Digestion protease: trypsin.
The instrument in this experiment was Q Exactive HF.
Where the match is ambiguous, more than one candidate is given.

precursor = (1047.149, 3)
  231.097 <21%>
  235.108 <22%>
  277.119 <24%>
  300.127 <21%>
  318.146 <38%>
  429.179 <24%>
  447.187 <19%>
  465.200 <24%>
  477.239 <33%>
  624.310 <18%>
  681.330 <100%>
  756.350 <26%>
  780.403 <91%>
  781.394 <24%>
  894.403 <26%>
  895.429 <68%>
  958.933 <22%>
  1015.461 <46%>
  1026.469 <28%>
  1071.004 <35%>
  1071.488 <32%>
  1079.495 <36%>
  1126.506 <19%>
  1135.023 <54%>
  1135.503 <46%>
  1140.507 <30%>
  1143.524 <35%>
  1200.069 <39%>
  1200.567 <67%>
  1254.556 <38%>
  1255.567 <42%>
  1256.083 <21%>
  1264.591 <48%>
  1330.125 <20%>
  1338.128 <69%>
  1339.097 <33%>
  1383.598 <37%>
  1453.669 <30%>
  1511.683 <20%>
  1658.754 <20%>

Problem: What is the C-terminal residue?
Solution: Arginine [R].

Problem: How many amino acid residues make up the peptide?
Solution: It has 27 residues.

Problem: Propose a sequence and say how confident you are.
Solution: FSTEFELQQLEEFKENNMDVGFGSGTR (prob. 99%)

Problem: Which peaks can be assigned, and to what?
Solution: internal TE = 231.097, b2 = 235.108, internal EF = 277.119, b3-H2O = 318.146, b4-H2O = 447.187, b4 = 465.200, y5 = 477.239, y6 = 624.310, y7 = 681.330, y14^2 = 756.350, y8 = 780.403, y16^2 = 894.403, y9 = 895.429, y17^2 = 958.933, y18^2 = 1015.461, y10 = 1026.469, y19^2 = 1079.495, y20-NH3^2 = 1135.023, y11 = 1140.507, y20^2 = 1143.524, y21^2 = 1200.069, y21^2 M+1 = 1200.567, y12 = 1254.556, y22-H2O^2 = 1255.567, y22-NH3^2 = 1256.083, y22^2 = 1264.591, y23^2 = 1338.128, y13 = 1383.598, y14 = 1511.683, y15 = 1658.754

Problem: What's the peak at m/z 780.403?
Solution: Identity of m/z 780.403: y8 - the last 8 residues (VGFGSGTR), charge 1+.

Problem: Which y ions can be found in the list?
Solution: y5, y6, y7, y8, y9, y10, y11, y12, y13, y14, y15, y16, y17, y18, y19, y20, y21, y22 and y23.